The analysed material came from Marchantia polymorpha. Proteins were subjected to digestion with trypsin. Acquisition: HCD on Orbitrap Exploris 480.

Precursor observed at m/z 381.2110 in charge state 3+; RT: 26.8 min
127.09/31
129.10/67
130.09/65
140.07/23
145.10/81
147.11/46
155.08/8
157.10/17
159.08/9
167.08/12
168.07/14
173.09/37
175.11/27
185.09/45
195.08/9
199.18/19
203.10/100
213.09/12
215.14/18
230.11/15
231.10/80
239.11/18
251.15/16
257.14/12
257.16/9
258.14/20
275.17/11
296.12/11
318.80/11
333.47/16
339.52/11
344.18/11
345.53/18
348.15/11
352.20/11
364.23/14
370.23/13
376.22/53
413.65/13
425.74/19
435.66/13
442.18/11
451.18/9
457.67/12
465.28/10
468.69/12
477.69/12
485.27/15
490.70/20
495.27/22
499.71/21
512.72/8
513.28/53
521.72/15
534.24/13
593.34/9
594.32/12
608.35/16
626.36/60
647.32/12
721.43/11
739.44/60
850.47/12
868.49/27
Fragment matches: y1+ +K (147.11), y2+ +Q (275.17), y3+ +T (376.22), y4+ +H (513.28), y4++ (257.14), y5+ +L (626.36), y6+ +I (739.44), y6++ (370.23), y7+ +E (868.49), y8++ +T (485.27), b2+ +AT (173.09), y1-H2O+ (129.10), y1-NH3+ (130.09), y2-H2O+ (257.16), y2-NH3+ (258.14), y4-H2O+ (495.27), y5-H2O+ (608.35), y6-H2O+ (721.43), y7-H2O+ (850.47), y7-H2O++ (425.74), b2-H2O+ (155.08), a2+ (145.10), internal TT-CO (175.11), internal TT-H2O (185.09), internal TT (203.10), internal TE-H2O (213.09), internal TQ (230.11), internal TE (231.10), internal HT (239.11), internal LH (251.15), internal TEI (344.18), internal LHT (352.20), internal ILH (364.23), internal ILHT (465.28)
Possible peptides:
1) ATTEILHTQK (prob. 99%)
Cleavages seen: 8 of 9
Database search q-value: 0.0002
Measured neutral mass: 1140.611 Da
Cleavage: one end was not made by the enzyme
Residues the ladder does not order: A1-T2